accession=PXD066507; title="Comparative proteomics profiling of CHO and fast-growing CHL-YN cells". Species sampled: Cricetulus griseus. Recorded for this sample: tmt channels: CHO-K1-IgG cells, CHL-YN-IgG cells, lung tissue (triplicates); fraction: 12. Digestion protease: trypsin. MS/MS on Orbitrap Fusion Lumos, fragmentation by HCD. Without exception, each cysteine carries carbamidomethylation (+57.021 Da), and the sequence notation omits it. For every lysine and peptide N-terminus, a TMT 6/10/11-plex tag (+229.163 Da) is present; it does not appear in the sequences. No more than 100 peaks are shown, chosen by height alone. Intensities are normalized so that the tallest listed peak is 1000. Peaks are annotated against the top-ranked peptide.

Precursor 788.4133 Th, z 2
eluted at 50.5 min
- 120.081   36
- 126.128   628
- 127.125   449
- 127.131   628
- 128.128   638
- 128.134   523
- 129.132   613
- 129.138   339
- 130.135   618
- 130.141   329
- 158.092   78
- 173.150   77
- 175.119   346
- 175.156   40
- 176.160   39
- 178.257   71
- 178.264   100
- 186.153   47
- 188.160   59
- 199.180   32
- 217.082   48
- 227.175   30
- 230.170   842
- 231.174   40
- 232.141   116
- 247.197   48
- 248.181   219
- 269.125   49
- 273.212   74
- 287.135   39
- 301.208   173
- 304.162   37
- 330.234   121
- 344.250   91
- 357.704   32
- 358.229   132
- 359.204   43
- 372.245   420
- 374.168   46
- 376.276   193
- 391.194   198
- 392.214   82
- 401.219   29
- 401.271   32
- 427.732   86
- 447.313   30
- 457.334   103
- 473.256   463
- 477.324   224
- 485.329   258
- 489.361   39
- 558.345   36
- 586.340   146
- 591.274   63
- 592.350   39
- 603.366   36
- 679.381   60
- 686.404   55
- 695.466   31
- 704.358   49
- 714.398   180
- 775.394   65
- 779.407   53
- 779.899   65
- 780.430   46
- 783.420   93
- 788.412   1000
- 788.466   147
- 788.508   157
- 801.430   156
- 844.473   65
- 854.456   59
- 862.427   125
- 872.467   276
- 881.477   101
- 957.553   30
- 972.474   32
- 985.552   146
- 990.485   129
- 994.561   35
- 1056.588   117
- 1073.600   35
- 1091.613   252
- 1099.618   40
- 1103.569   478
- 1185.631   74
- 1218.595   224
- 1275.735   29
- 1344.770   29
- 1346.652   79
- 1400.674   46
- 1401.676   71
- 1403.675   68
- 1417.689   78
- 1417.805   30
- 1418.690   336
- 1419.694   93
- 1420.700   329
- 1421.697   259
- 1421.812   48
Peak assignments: y1 (175.119) | y2 (304.162) | y3 (391.194) | y5 (591.274) | y6 (704.358) | y7 (775.394) | y8 (862.427) | y9 (990.485) | y10 (1103.569) | y11 (1218.595) | b1 (358.229) | b2 (473.256) | b3 (586.340) | b4 (714.398) | b5 (801.430) | b6 (872.467) | b7 (985.552) | b8 (1056.588) | b9 (1185.631) | y1-17 (158.092) | y2-17 (287.135) | y3-17 (374.168) | y9-18 (972.474) | b5-18 (783.420) | b6-18 (854.456) | a1 (330.234) | a3 (558.345) | a4 (686.404) | a6 (844.473) | a7 (957.553) | precursor-18^2+ (779.407) | precursor-17^2+ (779.899) | precursor^2+ (788.412) | int. ES (217.082) | intact tag (230.170) | reporter (126.128) | reporter (127.125) | reporter (127.131) | reporter (128.128) | reporter (128.134) | reporter (129.132) | reporter (129.138) | reporter (130.135) | reporter (130.141) | intact tag M+1 (231.174)
Best candidate: QDLQSALAESER
Probability correct: 0.99
Intensity explained: 67% | Bonds covered: 11 of 11 | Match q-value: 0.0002 | Neutral mass: 1574.812 Da | Residues the ladder does not order: none
Looks chimeric with: AALPLTTSDTK [z=2] - b2 (372.245) | y1 (376.276) | y2 (477.324) | b3 (485.329) | y3 (592.350) | y4 (679.381) | b5 (695.466) | y5 (780.430) | y6 (881.477) | y7 (994.561) | y8 (1091.613) | b9 (1099.618) | y10 (1275.735)